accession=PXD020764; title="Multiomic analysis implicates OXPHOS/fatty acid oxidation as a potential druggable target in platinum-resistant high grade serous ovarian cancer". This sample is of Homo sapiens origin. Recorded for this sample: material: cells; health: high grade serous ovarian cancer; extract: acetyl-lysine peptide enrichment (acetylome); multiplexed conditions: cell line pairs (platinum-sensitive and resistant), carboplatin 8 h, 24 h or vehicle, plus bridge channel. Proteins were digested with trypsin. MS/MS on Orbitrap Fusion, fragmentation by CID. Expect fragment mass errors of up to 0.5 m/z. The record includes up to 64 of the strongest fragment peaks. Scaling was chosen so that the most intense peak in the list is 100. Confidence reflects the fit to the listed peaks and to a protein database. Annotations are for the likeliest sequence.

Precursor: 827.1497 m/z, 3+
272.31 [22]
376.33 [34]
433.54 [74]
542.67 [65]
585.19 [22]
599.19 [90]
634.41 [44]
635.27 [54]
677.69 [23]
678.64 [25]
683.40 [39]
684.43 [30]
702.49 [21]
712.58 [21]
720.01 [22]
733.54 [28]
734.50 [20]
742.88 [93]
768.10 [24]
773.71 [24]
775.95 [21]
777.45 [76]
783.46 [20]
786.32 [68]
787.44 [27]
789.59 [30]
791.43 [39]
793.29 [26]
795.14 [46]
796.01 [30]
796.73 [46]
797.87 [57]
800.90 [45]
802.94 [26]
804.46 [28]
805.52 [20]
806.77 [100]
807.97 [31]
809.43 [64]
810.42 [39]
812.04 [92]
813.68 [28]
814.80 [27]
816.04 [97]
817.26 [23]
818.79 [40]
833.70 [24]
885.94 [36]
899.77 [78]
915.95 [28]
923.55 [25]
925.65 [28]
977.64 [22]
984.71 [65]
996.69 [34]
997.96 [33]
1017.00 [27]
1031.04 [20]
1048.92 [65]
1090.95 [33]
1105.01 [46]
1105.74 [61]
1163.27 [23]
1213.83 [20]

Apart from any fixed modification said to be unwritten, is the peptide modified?
Yes. Modification list: a TMT 6/10/11-plex tag on the N-terminus, a TMT 6/10/11-plex tag on K1 and acetylation on K13.

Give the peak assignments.
m/z 272.31: y2
m/z 433.54: b3++
m/z 599.19: b6++
m/z 634.41: b7++
m/z 683.40: y5
m/z 733.54: b9-H2O++ or b2-NH3
m/z 742.88: b9++
m/z 786.32: b10++
m/z 796.73: y6
m/z 833.70: b11-H2O++
m/z 996.69: y8
m/z 1105.01: b15++

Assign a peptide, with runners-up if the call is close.
- [+229.1629]-K[+229.1629]YDAFLASESLIK[+42.0106]QIPR [almost certain, 99%]

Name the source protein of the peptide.
Large ribosomal subunit protein uL1 (RPL10A, P62906), residues 106 to 122.

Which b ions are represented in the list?
b3, b6, b7, b9, b10 and b15.

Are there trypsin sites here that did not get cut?
1, on the C-terminal side of K1.

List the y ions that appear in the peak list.
y2, y5, y6 and y8.